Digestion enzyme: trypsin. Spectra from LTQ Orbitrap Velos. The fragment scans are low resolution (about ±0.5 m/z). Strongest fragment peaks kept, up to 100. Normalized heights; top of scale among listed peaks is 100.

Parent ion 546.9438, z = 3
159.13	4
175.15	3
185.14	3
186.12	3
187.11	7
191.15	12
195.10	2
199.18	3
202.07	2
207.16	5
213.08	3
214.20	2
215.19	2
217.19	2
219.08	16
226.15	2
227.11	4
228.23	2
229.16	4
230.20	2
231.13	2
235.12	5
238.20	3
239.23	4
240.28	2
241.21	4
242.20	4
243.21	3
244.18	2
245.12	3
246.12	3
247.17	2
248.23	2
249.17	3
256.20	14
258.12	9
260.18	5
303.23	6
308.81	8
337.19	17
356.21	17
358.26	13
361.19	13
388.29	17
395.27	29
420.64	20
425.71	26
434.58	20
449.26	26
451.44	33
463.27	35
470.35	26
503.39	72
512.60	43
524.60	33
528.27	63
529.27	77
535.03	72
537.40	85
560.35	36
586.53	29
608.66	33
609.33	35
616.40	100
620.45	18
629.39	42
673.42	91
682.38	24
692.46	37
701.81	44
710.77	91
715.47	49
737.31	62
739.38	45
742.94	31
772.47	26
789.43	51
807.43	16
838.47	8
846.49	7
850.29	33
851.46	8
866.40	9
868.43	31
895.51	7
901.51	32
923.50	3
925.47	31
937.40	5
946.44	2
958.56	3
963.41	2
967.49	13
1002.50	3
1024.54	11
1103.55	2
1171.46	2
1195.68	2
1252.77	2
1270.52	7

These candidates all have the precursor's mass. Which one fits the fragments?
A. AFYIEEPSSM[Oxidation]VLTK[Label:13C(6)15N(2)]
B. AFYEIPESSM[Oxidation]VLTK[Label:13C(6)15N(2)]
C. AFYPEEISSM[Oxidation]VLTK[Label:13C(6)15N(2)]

Answer: C, AFYPEEISSM[Oxidation]VLTK[Label:13C(6)15N(2)]. The b and y ions that match come to 13 for A, 13 for B and 16 for C.

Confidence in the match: 99%
Labelled peaks:
m/z 185.14: y3++
m/z 191.15: a2
m/z 219.08: b2
m/z 238.20: y2-H2O
m/z 239.23: y2-NH3
m/z 256.20: y2
m/z 395.27: y7++
m/z 425.71: b7++
m/z 512.60: b9++
m/z 586.53: b10++
m/z 620.45: y11-H2O++
m/z 629.39: y11++
m/z 692.46: b12++
m/z 710.77: y12++
m/z 737.31: b6
m/z 742.94: b13++
m/z 772.47: y7-NH3
m/z 789.43: y7
m/z 850.29: b7
m/z 851.46: b7 isotope
m/z 937.40: b8
m/z 1024.54: b9
m/z 1171.46: b10
m/z 1270.52: b11